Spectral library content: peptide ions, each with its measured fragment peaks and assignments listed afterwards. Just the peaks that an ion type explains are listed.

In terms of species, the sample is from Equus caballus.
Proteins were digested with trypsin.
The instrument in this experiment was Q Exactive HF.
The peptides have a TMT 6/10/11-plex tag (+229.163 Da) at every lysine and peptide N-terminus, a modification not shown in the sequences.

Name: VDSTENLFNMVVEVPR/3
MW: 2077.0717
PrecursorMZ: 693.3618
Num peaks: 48
120.081 82 Imm-F
158.092 3 y(1)-NH3
171.149 3 internal VV-CO
175.119 14 y(1)
199.144 5 internal VV
201.123 3 internal VE-CO
203.121 5 internal MV-CO
218.096 6 internal NM-CO
226.082 6 internal EN-H2O
229.118 7 internal VE
230.170 14 cleaved tag
231.116 3 internal MV
244.093 6 internal EN
246.090 7 internal NM
255.145 31 y(2)-NH3
262.118 14 internal FN
272.171 31 y(2)
328.186 7 internal VVE
329.238 7 b(1)
330.182 3 internal MVV
345.159 9 internal NMV
354.214 4 y(3)-NH3
371.240 26 y(3)
393.159 4 internal FNM
444.265 14 b(2)
500.282 20 y(4)
531.298 10 b(3)
599.351 53 y(5)
604.350 5 a(4)
614.334 12 b(4)-H2O
632.345 26 b(4)
698.419 38 y(6)
733.393 7 a(5)
743.378 4 b(5)-H2O
761.388 47 b(5)
829.460 20 y(7)
847.435 12 a(6)
857.419 3 b(6)-H2O
858.407 3 b(6)-NH3
875.430 100 b(6)
926.476 7 y(8)-NH3
943.502 35 y(8)
960.520 9 a(7)
988.515 32 b(7)
1073.545 5 y(9)-NH3
1090.570 18 y(9)
1135.582 4 b(8)
1249.628 3 b(9)
P(correct): 99%

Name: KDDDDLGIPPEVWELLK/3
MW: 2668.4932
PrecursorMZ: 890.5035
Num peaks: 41
159.092 12 Imm-W
167.118 4 internal PP-CO
195.113 10 internal PP
199.108 7 internal PE-CO
227.102 20 internal PE
230.170 41 cleaved tag
316.129 4 internal WE
324.155 33 internal PPE
326.171 18 internal PEV
351.731 6 b(2) 2+
376.275 59 y(1)
409.245 8 b(3) 2+
423.223 24 internal PPEV
466.758 8 b(4) 2+
489.359 38 y(2)
524.272 46 b(5) 2+
580.813 16 b(6) 2+
587.428 5 b(1)
602.443 32 y(3)
609.325 100 b(7) 2+
621.868 7 y(8) 2+
641.291 4 internal PEVWE
665.866 27 b(8) 2+
670.395 71 y(9) 2+
702.456 6 b(2)
731.487 25 y(4)
738.345 10 internal PPEVWE
754.376 4 internal PEVWEL
817.482 6 b(3)
917.565 41 y(5)
932.508 8 b(4)
1016.634 14 y(6)
1047.535 17 b(5)
1145.679 7 y(7)
1160.622 7 b(6)
1189.645 4 a(7)
1217.641 64 b(7)
1242.732 23 y(8)
1302.731 37 a(8)
1330.726 39 b(8)
1339.782 29 y(9)
P(correct): 99%